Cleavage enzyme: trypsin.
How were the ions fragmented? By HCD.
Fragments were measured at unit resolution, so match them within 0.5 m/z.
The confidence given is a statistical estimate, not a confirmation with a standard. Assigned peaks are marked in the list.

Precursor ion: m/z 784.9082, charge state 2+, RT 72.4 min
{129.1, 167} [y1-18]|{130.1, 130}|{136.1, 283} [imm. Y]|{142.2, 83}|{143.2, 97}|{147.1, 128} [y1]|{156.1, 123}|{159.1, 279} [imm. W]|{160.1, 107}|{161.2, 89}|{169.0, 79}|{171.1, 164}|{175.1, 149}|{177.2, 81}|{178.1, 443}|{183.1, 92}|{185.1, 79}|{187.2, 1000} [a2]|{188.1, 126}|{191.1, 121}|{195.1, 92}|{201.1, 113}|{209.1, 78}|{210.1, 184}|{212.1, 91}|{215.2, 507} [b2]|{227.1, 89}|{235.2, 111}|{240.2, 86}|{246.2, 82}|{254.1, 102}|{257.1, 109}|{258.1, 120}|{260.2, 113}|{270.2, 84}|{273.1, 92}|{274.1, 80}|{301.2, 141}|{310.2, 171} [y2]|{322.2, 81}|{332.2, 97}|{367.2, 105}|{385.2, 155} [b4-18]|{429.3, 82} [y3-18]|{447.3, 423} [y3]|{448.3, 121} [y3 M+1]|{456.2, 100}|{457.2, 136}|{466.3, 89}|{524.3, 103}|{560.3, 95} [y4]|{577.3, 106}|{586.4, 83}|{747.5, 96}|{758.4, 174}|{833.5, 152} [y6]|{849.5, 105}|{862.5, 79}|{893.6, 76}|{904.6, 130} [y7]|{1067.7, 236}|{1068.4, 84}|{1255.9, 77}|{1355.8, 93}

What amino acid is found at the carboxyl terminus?
Lysine, i.e. K.

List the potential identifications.
TLTSVYASWIHYK (prob. 99%)

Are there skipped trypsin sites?
None.

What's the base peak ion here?
Assignment for m/z 187.2: a2, i.e. the first 2 residues (TL), charge 1+, minus CO.

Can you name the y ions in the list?
y1, y2, y3, y4, y6 and y7.